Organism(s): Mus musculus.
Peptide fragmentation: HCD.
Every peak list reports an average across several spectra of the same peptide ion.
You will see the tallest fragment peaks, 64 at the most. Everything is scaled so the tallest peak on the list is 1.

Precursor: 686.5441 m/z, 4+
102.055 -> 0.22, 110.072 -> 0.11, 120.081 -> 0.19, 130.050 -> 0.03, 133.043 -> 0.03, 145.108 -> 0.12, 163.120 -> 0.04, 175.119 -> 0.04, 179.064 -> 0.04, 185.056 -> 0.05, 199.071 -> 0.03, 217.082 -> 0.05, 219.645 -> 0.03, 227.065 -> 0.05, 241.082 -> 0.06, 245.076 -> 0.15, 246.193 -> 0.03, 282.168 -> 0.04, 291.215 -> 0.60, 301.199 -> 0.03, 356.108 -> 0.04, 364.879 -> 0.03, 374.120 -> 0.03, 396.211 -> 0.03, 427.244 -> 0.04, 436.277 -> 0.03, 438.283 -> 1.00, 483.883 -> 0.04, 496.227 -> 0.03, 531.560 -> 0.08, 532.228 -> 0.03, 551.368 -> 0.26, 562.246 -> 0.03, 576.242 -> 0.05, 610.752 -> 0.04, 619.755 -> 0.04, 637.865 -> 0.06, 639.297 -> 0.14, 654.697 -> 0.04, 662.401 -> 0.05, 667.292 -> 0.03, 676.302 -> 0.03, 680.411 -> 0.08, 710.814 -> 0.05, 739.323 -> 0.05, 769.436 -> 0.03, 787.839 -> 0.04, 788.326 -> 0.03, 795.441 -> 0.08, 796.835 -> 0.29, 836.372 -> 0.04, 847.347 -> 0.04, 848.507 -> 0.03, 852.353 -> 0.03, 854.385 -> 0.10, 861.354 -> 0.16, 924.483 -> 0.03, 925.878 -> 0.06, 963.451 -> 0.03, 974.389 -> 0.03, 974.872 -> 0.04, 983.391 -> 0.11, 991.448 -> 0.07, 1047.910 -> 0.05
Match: (+144.10)-HNQDSQHC(+57.02)S(+79.97)LSGDEEDELFK(+144.10)
Confidence in the match: weak, 60%
Alternative assignments: (+144.10)-HNQDSQHC(+57.02)SLS(+79.97)GDEEDELFK(+144.10) (weak, 40%)
Taxon: Mus musculus
Fragment matches (best match):
102.055	imm. E
110.072	imm. H
120.081	imm. F
133.043	imm. C(cam)
145.108	tag ion
217.082	internal-DE-CO
219.645	y2++
227.065	internal-DE-H2O
245.076	internal-DE
282.168	b1
291.215	y1
356.108	internal-DEE-H2O
374.120	internal-DEE
396.211	b2
438.283	y2
496.227	b7++
551.368	y3
576.242	b8++
610.752	b9-H3PO4++
639.297	b4
662.401	y4-H2O
667.292	b10-H3PO4++
680.411	y4
710.814	b11-H3PO4++
739.323	b12-H3PO4++
787.839	y12-H2O++
795.441	y5
836.372	b6-H2O
854.385	b6
861.354	b14-H3PO4++
924.483	y6
925.878	b15-H3PO4++
963.451	a7
974.872	b15++
983.391	b16-H3PO4++
991.448	b7
1047.910	b17-H3PO4++